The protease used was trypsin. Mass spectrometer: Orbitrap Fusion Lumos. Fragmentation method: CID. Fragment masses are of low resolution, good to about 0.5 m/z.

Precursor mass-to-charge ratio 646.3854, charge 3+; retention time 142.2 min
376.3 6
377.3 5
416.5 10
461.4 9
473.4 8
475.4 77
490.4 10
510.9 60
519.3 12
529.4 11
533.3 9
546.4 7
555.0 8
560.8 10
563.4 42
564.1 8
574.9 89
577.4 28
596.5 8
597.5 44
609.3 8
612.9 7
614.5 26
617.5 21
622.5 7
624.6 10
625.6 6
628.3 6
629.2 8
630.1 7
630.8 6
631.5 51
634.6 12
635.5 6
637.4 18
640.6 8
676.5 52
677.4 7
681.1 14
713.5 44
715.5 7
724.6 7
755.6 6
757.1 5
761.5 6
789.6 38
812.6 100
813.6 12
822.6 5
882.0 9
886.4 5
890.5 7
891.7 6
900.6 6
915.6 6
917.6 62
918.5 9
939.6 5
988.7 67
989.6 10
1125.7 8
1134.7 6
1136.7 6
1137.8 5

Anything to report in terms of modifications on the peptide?
Yes, the peptide carries a TMT 6/10/11-plex tag on the N-terminus.

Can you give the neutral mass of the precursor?
1936.134 Da, the result of (m/z minus 1.00728) times 3.

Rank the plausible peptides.
[TMT6plex]-GELLAVHAQIVSTLTR
Certainty: 0.99
Other candidates: -

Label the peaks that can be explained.
490.4 y4; 577.4 y5; 676.5 y6; 789.6 y7; 917.6 y8; 988.7 y9; 1125.7 y10; 563.4 y10^2; 612.9 y11^2; 761.5 y14^2; 529.4 b3; 713.5 b5; 812.6 b6; 475.4 b7^2; 510.9 b8^2; 574.9 b9^2; 631.5 b10^2; 681.1 b11^2; 724.6 b12^2; 882.0 b15^2; 473.4 y4-17; 900.6 y8-17; 624.6 b4-18; 715.5 b12-18^2; 822.6 b14-18^2; 614.5 a4; 640.6 p-18^3; 677.4 y6 M+1; 813.6 b6 M+1; 918.5 y8 M+1; 989.6 y9 M+1

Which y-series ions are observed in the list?
y4, y5, y6, y7, y8, y9, y10, y11 and y14.

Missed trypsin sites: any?
Count: 0.

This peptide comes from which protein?
Vacuolar fusion protein MON1 homolog B (MON1B, Q7L1V2), residues 188 to 203.

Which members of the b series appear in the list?
b3, b5, b6, b7, b8, b9, b10, b11, b12 and b15.